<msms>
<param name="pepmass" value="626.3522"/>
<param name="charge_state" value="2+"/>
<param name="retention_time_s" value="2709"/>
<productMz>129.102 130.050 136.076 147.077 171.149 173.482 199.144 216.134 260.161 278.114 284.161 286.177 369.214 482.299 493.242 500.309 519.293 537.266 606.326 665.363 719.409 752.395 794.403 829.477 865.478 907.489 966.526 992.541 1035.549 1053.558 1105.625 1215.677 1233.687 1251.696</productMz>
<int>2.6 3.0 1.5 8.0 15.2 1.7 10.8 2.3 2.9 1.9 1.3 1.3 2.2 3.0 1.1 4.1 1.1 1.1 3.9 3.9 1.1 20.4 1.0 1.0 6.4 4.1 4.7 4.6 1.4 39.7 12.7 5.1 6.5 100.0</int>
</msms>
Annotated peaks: y1-NH3 (130.05) | Y immonium (136.08) | y1 (147.08) | a2 (171.15) | b2 (199.14) | internal SK (216.13) | y2 (260.16) | internal GGY (278.11) | b3 (286.18) | b4-H2O (369.21) | b5-H2O (482.30) | b5 (500.31) | y5 (537.27) | y6 (665.36) | y7 (752.40) | b9 (829.48) | y8 (865.48) | y9 (966.53) | b10 (992.54) | y10-H2O (1035.55) | y10 (1053.56) | b11 (1105.63) | p (1251.70)
Sequence: VVSTISKGGYLQ
Assignment confidence: 0.99
PTMs: none
Molecular formula: C56H94N14O18
Monoisotopic mass: 1250.6871 Da
Bond coverage: 9 of 11
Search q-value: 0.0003
Organism: Homo sapiens
Observed mass: 1250.690 Da
Order not shown by the fragments: none

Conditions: Biological source: Homo sapiens. Sample conditions: run type: fraction series; strain: SK-N-MC expressing HLA-A*02:01; material: cells; health: Ewing sarcoma; treatment: untreated; extract: HLA class I peptides (bb7.2 immunoprecipitation); fraction: 5. Proteolytic digestion was not part of the sample preparation. MS instrument: Orbitrap Fusion.